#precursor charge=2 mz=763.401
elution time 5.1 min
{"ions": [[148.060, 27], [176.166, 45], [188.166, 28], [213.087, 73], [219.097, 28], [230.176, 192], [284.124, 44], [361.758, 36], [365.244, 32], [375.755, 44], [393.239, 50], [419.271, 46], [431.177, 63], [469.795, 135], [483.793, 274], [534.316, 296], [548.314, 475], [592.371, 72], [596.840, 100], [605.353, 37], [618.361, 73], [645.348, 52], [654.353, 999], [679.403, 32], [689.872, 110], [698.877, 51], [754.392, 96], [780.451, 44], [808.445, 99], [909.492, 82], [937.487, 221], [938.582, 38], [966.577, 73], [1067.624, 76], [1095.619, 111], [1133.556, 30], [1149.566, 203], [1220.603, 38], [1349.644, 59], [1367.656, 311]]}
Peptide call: (tmt)-YK(tmt)SEEPDAE
Confidence: very high, 99%
PTMs: a TMT 6/10/11-plex tag on the N-terminus and a TMT 6/10/11-plex tag on K2
Chemical formula: C61[13C]8H106N12[15N]2O24
Calculated mass: 1524.7713 Da
Bond coverage: 6 of 8
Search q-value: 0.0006
Source protein: Glutaredoxin 4 (grxD, P0AC71)
Marked peaks: 148.060 y1; 213.087 PD internal; 219.097 y2; 365.244 a1; 393.239 b1; 431.177 y4; 483.793 b4 2+; 548.314 b5 2+; 596.840 b6 2+; 645.348 b7-H2O 2+; 654.353 b7 2+; 689.872 b8 2+; 754.392 precursor-H2O 2+; 938.582 a4; 966.577 b4; 1067.624 a5; 1095.619 b5; 1133.556 y8

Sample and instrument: The biological material was derived from Escherichia coli. Sample details: strain: DH5-alpha; material: cell lysate digest; medium: LB broth. The digestion used trypsin. Run on Orbitrap Fusion, fragmented with HCD.